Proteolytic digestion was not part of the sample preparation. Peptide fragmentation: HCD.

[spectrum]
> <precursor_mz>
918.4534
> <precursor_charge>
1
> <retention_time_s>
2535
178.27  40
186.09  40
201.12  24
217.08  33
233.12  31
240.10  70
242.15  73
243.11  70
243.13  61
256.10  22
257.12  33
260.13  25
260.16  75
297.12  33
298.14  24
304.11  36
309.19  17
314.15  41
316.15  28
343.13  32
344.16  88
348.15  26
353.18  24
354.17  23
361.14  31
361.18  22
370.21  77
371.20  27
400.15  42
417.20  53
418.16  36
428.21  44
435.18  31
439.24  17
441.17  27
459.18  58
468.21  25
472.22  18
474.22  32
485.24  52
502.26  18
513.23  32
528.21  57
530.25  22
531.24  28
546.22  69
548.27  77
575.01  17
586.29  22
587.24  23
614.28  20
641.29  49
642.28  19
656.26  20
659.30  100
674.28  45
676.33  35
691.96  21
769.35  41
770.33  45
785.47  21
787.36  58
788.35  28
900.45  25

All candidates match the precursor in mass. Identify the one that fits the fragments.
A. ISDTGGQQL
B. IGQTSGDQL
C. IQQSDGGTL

Answer: A
The counts of b and y ions that match are 9 for A, 3 for B and 3 for C.

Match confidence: 99%
Fragment matches: 260.16: y2, 502.26: y5, 201.12: b2, 316.15: b3, 417.20: b4, 474.22: b5, 531.24: b6, 659.30: b7, 787.36: b8, 242.15: y2-H2O, 370.21: y3-H2O, 428.21: y4-NH3, 485.24: y5-NH3, 586.29: y6-NH3, 788.35: y8-NH3, 513.23: b6-H2O, 641.29: b7-H2O, 642.28: b7-NH3, 769.35: b8-H2O, 770.33: b8-NH3, 900.45: parent-H2O, 243.11: int GGQ, 304.11: int SDT, 314.15: int GQQ, 344.16: int TGGQ, 361.14: int SDTG